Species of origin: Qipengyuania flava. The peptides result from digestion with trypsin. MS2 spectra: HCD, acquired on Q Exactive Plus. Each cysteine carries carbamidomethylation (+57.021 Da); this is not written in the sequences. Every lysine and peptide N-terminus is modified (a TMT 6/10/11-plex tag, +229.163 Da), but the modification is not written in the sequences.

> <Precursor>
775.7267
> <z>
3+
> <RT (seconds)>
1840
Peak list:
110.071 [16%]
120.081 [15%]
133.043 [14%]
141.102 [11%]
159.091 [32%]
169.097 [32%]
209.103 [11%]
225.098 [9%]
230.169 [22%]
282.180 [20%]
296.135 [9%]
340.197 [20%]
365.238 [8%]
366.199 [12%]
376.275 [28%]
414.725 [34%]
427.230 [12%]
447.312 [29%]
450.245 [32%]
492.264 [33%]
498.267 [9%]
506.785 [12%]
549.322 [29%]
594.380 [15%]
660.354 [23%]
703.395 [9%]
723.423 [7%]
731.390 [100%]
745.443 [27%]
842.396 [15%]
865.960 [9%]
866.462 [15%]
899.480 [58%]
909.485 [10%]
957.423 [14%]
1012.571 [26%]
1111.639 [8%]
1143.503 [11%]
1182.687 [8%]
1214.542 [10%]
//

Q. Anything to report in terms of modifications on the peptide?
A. No, there is none to report.

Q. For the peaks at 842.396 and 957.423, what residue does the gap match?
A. Difference 115.027, in line with aspartate (D) (residue mass 115.027).

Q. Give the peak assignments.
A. 731.390 (b5), 899.480 (b7), 492.264 (b2), 169.097 (int. PA), 159.091 (imm. W), 1012.571 (b8), 660.354 (b4), 230.169 (whole tag), 340.197 (y3), 282.180 (int. PAL), 110.071 (imm. H), 842.396 (y9), 120.081 (imm. F), 957.423 (y10), 427.230 (y4), 1143.503 (y11), 141.102 (int. PA-CO), 209.103 (int. HA), 1214.542 (y12), 296.135 (int. ASH), 225.098 (int. SH), 703.395 (a5), 498.267 (y5), 1111.639 (b9)

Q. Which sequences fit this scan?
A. FDPAAPALVAWDGSAEASHAL
Confidence: 0.99
Other contenders: none close

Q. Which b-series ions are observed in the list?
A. b2, b4, b5, b7, b8 and b9.

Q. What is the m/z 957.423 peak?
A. Peak m/z 957.423 -> y10: the last 10 residues (DGSAEASHAL), charge 1+.

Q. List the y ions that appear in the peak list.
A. y3, y4, y5, y9, y10, y11 and y12.